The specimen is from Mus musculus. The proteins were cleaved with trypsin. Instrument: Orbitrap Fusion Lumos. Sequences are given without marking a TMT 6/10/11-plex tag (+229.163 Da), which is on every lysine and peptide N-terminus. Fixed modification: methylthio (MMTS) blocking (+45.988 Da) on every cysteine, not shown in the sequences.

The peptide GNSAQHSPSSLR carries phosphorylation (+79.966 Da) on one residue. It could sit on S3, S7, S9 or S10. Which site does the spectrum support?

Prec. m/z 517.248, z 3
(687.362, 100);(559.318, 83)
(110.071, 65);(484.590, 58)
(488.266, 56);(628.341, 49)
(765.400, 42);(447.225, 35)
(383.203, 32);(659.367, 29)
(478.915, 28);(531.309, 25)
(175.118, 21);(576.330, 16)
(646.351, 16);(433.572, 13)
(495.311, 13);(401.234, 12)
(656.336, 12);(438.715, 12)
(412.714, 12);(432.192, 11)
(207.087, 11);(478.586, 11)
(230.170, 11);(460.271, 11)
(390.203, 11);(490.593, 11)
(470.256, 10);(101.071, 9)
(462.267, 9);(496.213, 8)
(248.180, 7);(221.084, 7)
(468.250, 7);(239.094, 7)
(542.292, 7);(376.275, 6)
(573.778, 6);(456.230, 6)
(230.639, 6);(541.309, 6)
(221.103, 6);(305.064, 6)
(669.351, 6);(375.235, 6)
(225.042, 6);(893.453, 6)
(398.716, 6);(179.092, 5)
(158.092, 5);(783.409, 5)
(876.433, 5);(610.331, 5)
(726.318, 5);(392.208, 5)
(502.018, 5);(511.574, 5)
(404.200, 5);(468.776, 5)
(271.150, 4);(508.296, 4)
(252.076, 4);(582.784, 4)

Modification site S7, peptide GNSAQHS[Phospho]PSSLR. Evidence: y4 at 462.267 and y5 at 559.318. Fits S7. Does not fit S9. S7 fits y3 at 375.235, y4 at 462.267 and y5 at 559.318; the alternative, S10, fails to. What is seen for b6 2+ at 412.714, b3 at 488.266 and b5 at 687.362 fits S7 and does not fit S3.

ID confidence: confident, 99%
Marked peaks: y1 +R = 175.118, y3 +SL = 375.235, y4 +S = 462.267, y5 +P = 559.318, y6 +S[Phospho] = 726.318, y7 2+ +H = 432.192, b2 +GN = 401.234, b3 +S = 488.266, b5 +AQ = 687.362, b6 2+ +H = 412.714, b7 2+ +S[Phospho] = 496.213, y1-NH3 = 158.092, y5-H2O = 541.309, y5-NH3 = 542.292, y6-H3PO4 = 628.341, y7-H3PO4 = 765.400, y7-H3PO4 2+ = 383.203, b3-H2O = 470.256, b5-H2O = 669.351, b6-NH3 2+ = 404.200, b7-H3PO4 2+ = 447.225, b10-H3PO4 2+ = 582.784, a3 = 460.271, a5 = 659.367, prec-H3PO4 3+ = 484.590, prec-NH3 3+ = 511.574, int. HS[Phospho] = 305.064, immonium Q = 101.071, immonium H = 110.071, cleaved tag = 230.170